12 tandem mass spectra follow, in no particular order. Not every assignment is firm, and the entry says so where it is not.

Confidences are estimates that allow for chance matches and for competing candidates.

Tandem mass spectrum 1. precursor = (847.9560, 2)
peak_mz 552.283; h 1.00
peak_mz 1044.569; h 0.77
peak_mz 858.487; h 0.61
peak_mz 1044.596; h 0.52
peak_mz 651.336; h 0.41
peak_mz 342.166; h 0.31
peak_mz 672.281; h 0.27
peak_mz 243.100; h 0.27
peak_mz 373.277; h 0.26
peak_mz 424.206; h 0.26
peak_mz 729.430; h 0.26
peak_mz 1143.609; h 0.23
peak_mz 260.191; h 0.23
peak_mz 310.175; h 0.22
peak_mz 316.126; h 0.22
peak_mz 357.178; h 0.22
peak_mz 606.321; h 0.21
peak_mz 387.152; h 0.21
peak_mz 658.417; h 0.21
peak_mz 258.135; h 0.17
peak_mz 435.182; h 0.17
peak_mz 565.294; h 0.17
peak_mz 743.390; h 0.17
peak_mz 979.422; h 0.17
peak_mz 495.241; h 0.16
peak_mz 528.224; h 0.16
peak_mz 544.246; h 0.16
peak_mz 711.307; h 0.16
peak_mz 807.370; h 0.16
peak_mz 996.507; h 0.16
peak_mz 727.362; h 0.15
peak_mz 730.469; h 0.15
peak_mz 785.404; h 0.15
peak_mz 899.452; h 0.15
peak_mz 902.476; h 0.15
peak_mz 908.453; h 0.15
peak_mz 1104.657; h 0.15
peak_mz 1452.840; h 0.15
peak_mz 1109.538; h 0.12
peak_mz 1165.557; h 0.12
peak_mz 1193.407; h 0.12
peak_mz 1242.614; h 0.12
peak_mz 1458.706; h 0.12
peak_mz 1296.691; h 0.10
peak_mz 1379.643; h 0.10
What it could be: {"[Gln->pyro-Glu]-QVVNQVWEAADVLIK": 0.90}
Matched intensity: 37% | Bond coverage: 6 of 14 | Order not shown by the fragments: Q1-V3, N4-Q5, E8-A9, A10-V12, L13-K15
Fragment annotation: y3 = 373.28 | y6 = 658.42 | y8 = 858.49 | y9 = 1044.57 | b3 = 310.18 | b5 = 552.28 | b6 = 651.34 | int AADV = 357.18 | int EAAD = 387.15

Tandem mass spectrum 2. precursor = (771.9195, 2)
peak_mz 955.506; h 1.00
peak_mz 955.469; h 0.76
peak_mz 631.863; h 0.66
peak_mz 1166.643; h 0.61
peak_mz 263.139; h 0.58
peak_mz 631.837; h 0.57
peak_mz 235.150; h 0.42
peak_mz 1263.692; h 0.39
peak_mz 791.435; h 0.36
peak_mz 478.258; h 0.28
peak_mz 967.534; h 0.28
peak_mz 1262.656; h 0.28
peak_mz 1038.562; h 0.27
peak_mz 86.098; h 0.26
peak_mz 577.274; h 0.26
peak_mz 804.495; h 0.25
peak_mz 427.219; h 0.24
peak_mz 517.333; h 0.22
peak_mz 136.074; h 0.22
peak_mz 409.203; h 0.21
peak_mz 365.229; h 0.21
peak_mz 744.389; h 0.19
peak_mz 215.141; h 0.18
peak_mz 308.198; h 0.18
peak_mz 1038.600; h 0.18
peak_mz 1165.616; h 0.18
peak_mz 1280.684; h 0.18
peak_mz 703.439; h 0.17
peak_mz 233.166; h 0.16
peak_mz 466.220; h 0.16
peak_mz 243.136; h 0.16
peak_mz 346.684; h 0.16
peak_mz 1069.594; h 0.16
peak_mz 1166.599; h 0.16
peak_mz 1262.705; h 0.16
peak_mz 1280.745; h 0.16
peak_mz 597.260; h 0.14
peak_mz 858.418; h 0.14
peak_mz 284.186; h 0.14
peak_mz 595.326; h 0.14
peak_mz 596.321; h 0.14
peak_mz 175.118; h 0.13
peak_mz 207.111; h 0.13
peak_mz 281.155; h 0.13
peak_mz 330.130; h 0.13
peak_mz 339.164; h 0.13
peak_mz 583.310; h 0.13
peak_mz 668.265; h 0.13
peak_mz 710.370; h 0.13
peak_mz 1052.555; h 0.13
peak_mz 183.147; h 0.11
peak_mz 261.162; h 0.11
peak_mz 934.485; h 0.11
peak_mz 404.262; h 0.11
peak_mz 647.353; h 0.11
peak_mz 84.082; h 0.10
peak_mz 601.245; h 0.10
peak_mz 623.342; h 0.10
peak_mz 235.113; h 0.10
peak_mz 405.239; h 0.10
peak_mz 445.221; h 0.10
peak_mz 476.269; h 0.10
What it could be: {"VYLEAYTSVLTVGK": 0.90}
Matched intensity: 25% | Bond coverage: 6 of 13 | Order not shown by the fragments: V1-Y2, L3-E4, S8-V9, L10-K14
Fragment annotation: y5 = 517.33 | y7 = 703.44 | y8 = 804.50 | y9 = 967.53 | y10 = 1038.60 | y12 = 1280.68 | b2 = 263.14 | y12-H2O = 1262.71 | y12-NH3 = 1263.69 | y12-H2O++ = 631.86 | imm(L/I) = 86.10 | imm(Y) = 136.07

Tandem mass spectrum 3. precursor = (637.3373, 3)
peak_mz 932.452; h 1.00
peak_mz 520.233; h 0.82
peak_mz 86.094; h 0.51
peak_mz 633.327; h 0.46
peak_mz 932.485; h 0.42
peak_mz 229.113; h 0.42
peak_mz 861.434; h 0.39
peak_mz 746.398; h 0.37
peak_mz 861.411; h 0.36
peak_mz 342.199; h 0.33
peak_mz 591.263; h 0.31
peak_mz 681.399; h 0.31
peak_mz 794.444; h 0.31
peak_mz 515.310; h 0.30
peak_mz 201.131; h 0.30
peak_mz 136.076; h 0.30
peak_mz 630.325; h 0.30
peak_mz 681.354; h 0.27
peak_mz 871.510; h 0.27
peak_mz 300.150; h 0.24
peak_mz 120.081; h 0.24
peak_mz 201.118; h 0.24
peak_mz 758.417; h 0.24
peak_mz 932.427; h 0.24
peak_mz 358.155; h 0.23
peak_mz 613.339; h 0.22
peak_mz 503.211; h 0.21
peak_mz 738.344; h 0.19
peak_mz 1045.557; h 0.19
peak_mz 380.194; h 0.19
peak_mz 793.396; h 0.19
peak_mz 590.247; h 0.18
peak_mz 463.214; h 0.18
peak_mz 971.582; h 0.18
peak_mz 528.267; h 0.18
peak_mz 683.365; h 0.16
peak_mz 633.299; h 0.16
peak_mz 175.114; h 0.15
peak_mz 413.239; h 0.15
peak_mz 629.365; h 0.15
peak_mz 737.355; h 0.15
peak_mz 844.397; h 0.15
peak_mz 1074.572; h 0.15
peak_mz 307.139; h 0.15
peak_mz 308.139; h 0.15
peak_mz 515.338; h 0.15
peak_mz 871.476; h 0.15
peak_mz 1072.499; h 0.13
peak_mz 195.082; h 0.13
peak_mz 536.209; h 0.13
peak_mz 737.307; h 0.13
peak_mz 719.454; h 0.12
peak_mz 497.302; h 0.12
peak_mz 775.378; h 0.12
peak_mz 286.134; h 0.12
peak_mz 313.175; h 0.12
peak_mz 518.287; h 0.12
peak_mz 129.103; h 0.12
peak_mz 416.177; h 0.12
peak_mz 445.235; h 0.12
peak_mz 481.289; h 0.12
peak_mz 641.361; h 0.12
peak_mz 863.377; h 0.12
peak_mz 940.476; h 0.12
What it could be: {"SPLFGQYFVLENPGTIK": 0.90}
Matched intensity: 18% | Bond coverage: 6 of 16 | Order not shown by the fragments: S1-Q6, F8-V9, P13-K17
Fragment annotation: y5 = 515.31 | y6 = 629.37 | y7 = 758.42 | y8 = 871.48 | b6 = 630.33 | b7 = 793.40 | y1-H2O = 129.10 | y5-H2O = 497.30 | b7-H2O = 775.38 | imm(L/I) = 86.09 | imm(F) = 120.08 | imm(Y) = 136.08

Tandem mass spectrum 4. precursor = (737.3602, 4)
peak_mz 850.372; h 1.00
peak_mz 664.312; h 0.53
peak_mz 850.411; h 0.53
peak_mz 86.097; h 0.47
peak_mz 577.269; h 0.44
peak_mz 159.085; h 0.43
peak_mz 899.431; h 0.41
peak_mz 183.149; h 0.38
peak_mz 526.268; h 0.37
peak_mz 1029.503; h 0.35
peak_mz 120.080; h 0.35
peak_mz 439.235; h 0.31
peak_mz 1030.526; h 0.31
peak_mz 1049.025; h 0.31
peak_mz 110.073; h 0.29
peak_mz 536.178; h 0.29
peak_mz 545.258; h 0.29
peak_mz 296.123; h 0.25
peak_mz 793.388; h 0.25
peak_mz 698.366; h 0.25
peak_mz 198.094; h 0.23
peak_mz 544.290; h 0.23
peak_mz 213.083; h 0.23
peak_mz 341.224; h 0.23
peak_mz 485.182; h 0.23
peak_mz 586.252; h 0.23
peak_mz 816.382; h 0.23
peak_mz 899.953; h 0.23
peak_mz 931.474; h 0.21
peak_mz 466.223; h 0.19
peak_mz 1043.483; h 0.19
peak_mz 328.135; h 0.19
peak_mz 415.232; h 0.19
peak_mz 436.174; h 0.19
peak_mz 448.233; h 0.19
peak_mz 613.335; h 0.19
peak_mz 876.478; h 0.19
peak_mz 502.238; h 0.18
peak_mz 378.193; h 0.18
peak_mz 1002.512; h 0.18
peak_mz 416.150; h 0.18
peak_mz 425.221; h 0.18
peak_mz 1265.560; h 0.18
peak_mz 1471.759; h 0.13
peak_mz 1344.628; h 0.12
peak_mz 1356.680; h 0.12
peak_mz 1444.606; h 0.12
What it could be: {"VLQAQEC[Carbamidomethyl]GHLHVVNPDWLWSC[Carbamidomethyl]LER": 0.90}
Matched intensity: 32% | Bond coverage: 7 of 23 | Order not shown by the fragments: V1-Q3, A4-V13, P15-D16, W17-L18, C21-R24
Fragment annotation: y4 = 577.27 | y5 = 664.31 | y6 = 850.37 | b3 = 341.22 | b13 = 1471.76 | b14++ = 793.39 | b16++ = 899.43 | b18++ = 1049.03 | y10-NH3 = 1344.63 | imm(L/I) = 86.10 | imm(H) = 110.07

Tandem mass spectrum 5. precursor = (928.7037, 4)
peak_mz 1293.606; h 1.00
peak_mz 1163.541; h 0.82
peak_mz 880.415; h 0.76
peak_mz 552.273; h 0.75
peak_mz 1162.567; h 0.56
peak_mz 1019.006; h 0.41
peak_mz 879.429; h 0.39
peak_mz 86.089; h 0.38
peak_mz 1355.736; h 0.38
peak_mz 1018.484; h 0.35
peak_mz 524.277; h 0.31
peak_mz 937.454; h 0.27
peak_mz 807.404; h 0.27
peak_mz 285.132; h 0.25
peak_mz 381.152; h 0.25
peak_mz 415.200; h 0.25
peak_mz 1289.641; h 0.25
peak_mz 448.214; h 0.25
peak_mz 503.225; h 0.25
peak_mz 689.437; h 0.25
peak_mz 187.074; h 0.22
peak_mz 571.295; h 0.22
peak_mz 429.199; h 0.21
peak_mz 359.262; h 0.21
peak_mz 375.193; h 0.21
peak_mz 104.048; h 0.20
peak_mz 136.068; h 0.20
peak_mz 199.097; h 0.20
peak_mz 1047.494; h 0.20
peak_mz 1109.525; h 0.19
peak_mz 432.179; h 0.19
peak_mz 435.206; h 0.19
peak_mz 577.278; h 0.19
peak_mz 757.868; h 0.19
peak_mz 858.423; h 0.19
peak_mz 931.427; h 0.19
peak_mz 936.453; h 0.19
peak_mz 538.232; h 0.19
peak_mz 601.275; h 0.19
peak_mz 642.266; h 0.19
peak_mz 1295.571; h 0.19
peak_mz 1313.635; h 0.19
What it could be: {"SVDLHPTEPWMLASLYNGSVC[Carbamidomethyl]VWNHETQTLVK": 0.90}
Matched intensity: 36% | Bond coverage: 8 of 31 | Order not shown by the fragments: S1-H5, P6-E8, P9-W10, L12-Y16, N17-S19, C21-T29, L30-K32
Fragment annotation: y3 = 359.26 | y12++ = 757.87 | y13++ = 807.40 | y16++ = 936.45 | b5 = 552.27 | b8 = 879.43 | b10 = 1162.57 | b11 = 1293.61 | y19-NH3++ = 1109.53 | a5 = 524.28 | int NHE = 381.15 | int LYNG = 448.21

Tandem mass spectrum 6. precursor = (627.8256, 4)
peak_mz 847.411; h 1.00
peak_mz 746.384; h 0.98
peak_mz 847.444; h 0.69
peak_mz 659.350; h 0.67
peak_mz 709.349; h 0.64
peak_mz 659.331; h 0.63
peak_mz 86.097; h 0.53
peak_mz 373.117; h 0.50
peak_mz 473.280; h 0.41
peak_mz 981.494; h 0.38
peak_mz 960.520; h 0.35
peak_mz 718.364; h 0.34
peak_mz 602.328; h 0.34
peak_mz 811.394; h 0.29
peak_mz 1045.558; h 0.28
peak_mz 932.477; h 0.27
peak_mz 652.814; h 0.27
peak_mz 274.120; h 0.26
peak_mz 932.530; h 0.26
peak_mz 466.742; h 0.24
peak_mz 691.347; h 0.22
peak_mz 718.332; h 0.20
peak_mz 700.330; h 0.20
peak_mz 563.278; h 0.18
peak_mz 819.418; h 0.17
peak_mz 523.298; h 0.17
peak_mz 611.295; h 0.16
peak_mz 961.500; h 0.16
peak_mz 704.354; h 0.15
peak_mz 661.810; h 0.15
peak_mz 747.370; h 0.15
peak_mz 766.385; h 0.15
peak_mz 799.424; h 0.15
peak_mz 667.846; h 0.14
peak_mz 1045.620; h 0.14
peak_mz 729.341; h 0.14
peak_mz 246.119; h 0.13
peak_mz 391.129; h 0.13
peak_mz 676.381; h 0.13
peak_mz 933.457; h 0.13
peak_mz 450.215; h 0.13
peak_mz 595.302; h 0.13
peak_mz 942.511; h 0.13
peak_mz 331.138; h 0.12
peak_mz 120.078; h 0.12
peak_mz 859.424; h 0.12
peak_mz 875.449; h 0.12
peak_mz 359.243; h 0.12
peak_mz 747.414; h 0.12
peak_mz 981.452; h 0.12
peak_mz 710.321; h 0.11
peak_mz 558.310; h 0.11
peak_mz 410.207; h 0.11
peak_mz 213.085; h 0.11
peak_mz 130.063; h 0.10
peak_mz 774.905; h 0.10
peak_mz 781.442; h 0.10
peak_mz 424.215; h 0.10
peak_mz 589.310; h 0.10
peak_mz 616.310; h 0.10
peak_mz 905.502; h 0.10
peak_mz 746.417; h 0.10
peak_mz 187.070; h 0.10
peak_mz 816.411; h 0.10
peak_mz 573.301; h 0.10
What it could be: {"IPQSHIQQIC[Carbamidomethyl]ETILTSGENLAR": 0.99}
Matched intensity: 50% | Bond coverage: 11 of 21 | Order not shown by the fragments: I1-I6, C10-T12, L20-R22
Fragment annotation: y3 = 359.24 | y4 = 473.28 | y5 = 602.33 | y6 = 659.35 | y7 = 746.38 | y8 = 847.41 | y8++ = 424.22 | y9 = 960.52 | b6 = 676.38 | b8 = 932.48 | b8++ = 466.74 | b9++ = 523.30 | b12++ = 718.36 | b13++ = 774.91 | y7-NH3 = 729.34 | y9-H2O = 942.51 | b12-H2O++ = 709.35 | b13-NH3++ = 766.39 | int C[Carbamidomethyl]ET-H2O = 373.12 | int C[Carbamidomethyl]ET = 391.13 | int PQSH = 450.22 | imm(L/I) = 86.10

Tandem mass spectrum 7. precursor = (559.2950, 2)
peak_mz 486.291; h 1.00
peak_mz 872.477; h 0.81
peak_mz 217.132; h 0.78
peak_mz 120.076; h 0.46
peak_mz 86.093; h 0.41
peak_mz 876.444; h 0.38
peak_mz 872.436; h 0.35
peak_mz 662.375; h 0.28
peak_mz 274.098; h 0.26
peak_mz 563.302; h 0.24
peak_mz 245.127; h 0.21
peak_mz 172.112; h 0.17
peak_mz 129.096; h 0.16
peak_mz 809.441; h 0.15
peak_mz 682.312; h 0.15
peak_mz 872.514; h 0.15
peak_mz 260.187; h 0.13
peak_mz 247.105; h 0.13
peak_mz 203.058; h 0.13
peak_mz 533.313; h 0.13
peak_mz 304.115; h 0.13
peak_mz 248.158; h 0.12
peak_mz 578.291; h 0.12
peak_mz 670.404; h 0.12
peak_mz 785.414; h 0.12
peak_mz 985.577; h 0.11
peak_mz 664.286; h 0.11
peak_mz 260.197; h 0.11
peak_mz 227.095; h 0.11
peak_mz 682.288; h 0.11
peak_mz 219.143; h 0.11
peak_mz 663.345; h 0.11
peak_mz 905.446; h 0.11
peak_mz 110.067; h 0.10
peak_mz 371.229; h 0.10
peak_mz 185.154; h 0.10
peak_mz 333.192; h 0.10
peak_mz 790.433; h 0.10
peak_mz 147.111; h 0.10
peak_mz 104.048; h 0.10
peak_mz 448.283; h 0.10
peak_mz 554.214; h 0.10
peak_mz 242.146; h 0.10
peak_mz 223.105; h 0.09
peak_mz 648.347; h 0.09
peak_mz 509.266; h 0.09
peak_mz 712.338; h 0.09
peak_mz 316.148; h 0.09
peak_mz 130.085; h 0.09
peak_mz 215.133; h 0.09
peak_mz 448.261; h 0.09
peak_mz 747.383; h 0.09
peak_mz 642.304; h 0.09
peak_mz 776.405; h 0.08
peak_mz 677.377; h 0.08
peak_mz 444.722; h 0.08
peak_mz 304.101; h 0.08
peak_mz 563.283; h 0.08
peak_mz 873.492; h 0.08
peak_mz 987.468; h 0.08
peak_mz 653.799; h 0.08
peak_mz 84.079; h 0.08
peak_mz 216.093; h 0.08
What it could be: {"LQEVDSLWK": 0.75, "MISDAIPELK isolated at M+1": 0.05}
The evidence is split between these peptides.
Fragment annotation (first sequence): y1 = 147.11 | y2 = 333.19 | y4 = 533.31 | y5 = 648.35 | y7 = 876.44 | b2 = 242.15 | b7 = 785.41 | y1-NH3 = 130.09 | y8-NH3 = 987.47

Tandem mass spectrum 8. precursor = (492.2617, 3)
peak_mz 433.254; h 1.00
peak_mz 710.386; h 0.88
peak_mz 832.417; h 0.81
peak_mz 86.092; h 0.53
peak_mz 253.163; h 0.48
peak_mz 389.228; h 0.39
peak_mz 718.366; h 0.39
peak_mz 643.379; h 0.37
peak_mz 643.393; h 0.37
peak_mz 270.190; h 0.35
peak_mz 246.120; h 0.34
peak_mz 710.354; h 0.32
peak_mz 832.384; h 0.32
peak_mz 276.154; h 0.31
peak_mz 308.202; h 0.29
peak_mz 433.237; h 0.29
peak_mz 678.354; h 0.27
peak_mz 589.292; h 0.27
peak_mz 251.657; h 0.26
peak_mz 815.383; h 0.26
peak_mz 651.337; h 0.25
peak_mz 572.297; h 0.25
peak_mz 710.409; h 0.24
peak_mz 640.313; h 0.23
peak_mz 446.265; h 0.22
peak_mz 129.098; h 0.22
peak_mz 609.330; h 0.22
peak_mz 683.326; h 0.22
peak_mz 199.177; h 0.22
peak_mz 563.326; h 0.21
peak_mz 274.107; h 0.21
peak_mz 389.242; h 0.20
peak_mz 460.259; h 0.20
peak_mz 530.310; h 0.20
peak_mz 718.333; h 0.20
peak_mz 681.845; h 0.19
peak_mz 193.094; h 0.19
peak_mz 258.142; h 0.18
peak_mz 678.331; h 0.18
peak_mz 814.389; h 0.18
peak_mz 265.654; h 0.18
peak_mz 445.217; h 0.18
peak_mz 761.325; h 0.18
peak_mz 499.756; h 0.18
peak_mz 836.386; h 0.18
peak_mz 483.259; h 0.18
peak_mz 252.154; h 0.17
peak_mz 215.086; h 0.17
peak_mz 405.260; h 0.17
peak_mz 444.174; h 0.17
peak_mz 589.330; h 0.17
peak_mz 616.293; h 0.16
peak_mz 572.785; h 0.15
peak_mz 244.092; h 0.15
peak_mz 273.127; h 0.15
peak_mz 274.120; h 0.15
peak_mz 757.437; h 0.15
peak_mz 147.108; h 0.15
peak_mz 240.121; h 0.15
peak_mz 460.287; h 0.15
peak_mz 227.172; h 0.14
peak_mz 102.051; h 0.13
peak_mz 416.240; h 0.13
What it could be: {"LRYPINEEALEK": 0.99}
Matched intensity: 37% | Bond coverage: 8 of 11 | Order not shown by the fragments: L1-R2, E8-A9, E11-K12
Fragment annotation: y2 = 276.15 | y3 = 389.24 | y5 = 589.33 | y6 = 718.37 | y7 = 832.42 | b2 = 270.19 | b3 = 433.25 | b4 = 530.31 | b4++ = 265.65 | b5 = 643.39 | b6 = 757.44 | y2-H2O = 258.14 | y5-NH3 = 572.30 | y7-H2O = 814.39 | y7-NH3 = 815.38 | b2-NH3 = 253.16 | b8-NH3++ = 499.76 | a3 = 405.26 | int NEEA = 444.17

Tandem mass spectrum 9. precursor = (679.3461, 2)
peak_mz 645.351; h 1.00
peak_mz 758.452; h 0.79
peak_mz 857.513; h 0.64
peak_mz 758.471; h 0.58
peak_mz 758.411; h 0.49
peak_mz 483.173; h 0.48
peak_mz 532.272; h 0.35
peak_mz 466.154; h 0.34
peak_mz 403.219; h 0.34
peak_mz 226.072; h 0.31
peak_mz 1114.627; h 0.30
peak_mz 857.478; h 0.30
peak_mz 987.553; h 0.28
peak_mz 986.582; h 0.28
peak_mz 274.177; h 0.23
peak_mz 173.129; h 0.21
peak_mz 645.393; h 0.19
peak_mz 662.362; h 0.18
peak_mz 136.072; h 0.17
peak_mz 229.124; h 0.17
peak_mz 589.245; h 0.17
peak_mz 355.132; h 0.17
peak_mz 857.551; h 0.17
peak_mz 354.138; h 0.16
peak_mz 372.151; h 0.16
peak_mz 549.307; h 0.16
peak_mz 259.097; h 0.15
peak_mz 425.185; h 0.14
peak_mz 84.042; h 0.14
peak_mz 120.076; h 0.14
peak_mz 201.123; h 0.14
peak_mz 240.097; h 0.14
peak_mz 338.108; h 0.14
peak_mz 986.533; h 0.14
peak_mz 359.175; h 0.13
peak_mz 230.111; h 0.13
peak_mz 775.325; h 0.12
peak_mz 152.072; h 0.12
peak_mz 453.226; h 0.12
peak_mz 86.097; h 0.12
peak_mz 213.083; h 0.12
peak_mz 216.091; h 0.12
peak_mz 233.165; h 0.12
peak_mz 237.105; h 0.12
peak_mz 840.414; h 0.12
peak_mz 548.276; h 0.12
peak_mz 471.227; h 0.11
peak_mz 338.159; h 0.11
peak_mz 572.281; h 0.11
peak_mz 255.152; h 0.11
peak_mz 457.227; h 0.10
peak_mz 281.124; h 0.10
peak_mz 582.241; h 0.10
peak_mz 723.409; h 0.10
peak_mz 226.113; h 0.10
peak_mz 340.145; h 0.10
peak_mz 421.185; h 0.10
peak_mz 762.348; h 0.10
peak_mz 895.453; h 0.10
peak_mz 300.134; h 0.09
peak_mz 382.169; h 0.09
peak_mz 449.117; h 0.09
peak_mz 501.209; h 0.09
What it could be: {"ENQEVILEEVR": 0.99}
Matched intensity: 30% | Bond coverage: 6 of 10 | Order not shown by the fragments: E1-N2, E8-R11
Fragment annotation: y4 = 532.27 | y5 = 645.35 | y6 = 758.45 | y7 = 857.51 | y8 = 986.53 | y9 = 1114.63 | b3 = 372.15 | b3-H2O = 354.14 | b3-NH3 = 355.13 | b5-H2O = 582.24 | imm(L/I) = 86.10

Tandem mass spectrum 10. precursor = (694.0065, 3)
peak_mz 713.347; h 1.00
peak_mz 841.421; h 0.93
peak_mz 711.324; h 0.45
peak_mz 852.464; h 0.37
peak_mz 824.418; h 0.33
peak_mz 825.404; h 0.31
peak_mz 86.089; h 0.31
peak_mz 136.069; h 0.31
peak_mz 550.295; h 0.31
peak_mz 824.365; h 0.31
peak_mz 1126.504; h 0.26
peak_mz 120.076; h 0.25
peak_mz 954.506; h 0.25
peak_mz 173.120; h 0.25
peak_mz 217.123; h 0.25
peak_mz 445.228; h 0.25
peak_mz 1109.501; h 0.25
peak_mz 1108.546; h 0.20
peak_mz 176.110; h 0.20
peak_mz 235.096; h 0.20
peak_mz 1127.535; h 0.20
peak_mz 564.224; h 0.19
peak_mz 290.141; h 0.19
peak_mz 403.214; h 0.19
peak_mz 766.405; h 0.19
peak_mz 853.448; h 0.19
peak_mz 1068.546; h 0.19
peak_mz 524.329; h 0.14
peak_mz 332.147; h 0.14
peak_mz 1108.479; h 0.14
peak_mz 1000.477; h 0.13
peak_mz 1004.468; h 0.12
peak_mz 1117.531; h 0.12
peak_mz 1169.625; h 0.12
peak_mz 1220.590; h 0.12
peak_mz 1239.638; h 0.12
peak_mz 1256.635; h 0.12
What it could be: {"FGFDPFISTNIQYFLDR": 0.90}
Matched intensity: 31% | Bond coverage: 7 of 16 | Order not shown by the fragments: F1-F6, S8-T9, Q12-Y13, F14-L15, D16-R17
Fragment annotation: y2 = 290.14 | y4 = 550.30 | y6 = 841.42 | y7 = 954.51 | y8 = 1068.55 | y10 = 1256.64 | b6 = 711.32 | b10 = 1126.50 | b10-NH3 = 1109.50

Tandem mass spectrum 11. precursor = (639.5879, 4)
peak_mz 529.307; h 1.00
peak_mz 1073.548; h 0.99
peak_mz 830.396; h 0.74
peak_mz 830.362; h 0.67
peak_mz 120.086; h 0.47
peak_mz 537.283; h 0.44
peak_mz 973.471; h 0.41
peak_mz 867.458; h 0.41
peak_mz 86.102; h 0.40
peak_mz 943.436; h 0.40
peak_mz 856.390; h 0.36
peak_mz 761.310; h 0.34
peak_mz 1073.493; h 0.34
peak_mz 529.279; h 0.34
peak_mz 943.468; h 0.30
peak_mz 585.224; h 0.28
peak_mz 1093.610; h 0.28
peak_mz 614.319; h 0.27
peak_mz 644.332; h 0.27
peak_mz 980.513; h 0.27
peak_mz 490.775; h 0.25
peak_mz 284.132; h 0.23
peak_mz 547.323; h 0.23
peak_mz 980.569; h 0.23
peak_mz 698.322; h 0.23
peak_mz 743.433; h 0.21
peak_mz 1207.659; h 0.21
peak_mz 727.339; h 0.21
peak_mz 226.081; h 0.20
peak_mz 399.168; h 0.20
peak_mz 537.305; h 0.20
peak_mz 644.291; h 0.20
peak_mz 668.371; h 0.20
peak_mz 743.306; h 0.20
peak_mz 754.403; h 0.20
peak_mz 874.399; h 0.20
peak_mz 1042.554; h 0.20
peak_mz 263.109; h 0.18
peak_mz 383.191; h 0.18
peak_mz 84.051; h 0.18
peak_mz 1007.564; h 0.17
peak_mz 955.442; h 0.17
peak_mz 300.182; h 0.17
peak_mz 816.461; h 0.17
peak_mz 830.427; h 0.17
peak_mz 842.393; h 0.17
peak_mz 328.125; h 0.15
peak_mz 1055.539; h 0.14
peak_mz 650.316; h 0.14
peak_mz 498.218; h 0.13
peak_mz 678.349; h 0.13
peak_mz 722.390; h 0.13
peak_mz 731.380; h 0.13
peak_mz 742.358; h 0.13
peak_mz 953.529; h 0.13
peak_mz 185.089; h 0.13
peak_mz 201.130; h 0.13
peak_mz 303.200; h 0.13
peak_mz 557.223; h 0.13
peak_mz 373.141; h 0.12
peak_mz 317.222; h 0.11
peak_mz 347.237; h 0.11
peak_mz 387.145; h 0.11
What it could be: {"LSQERPGVLLNQFPC[Carbamidomethyl]ENLLTVK": 0.90}
Matched intensity: 25% | Bond coverage: 8 of 21 | Order not shown by the fragments: L1-R5, P6-V8, P14-C15, E16-K22
Fragment annotation: y7 = 816.46 | y9 = 1073.55 | y9++ = 537.28 | b5 = 614.32 | b8 = 867.46 | b9 = 980.57 | b9++ = 490.78 | b10 = 1093.61 | b10++ = 547.32 | b11 = 1207.66 | b12++ = 668.37 | y9-H2O = 1055.54 | int PC[Carbamidomethyl]ENLL = 727.34

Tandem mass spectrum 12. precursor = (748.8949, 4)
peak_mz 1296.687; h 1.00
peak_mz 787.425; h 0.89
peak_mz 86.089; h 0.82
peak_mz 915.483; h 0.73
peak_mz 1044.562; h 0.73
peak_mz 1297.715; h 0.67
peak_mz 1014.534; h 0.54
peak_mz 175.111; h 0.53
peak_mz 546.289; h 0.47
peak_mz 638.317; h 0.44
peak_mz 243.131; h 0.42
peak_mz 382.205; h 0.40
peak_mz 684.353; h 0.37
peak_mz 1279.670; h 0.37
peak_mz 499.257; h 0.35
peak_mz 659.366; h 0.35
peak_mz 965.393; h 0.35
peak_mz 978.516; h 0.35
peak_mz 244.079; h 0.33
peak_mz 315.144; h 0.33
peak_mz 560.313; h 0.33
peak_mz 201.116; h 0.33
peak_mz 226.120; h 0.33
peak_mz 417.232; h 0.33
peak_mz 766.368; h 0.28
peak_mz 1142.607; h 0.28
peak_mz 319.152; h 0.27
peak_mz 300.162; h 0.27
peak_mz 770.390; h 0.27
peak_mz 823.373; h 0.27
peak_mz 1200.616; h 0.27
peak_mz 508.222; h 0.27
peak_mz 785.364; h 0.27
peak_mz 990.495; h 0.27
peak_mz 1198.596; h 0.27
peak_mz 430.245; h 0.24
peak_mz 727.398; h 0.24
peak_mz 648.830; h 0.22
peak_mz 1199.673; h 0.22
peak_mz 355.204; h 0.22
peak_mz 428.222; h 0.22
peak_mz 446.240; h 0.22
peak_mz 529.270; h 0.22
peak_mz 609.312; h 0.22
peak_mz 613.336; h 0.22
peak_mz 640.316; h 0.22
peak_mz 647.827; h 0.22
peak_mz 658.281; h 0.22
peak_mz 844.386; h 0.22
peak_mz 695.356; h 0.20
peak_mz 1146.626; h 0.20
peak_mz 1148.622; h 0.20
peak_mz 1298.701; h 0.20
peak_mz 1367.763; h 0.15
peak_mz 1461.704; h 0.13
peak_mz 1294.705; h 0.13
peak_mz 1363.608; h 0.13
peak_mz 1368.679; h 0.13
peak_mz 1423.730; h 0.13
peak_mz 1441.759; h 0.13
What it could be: {"SWSLLEQLGLAGADLAAPGVQQQLELER": 0.90}
Matched intensity: 31% | Bond coverage: 9 of 27 | Order not shown by the fragments: S1-G9, L10-D14, L15-A16, P18-G19, V20-Q21, E25-R28
Fragment annotation: y4 = 546.29 | y5 = 659.37 | y6 = 787.43 | y7 = 915.48 | y9 = 1142.61 | y11 = 1296.69 | y12++ = 684.35 | b9 = 1014.53 | b14 = 1441.76 | y4-NH3 = 529.27 | y6-NH3 = 770.39 | y11-NH3 = 1279.67 | b14-H2O = 1423.73 | int PGVQ = 382.21

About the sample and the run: The sample was prepared from Homo sapiens. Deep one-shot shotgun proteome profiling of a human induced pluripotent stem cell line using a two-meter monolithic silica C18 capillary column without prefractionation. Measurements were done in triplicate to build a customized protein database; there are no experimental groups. Enzyme: trypsin. Data acquired on TripleTOF 5600.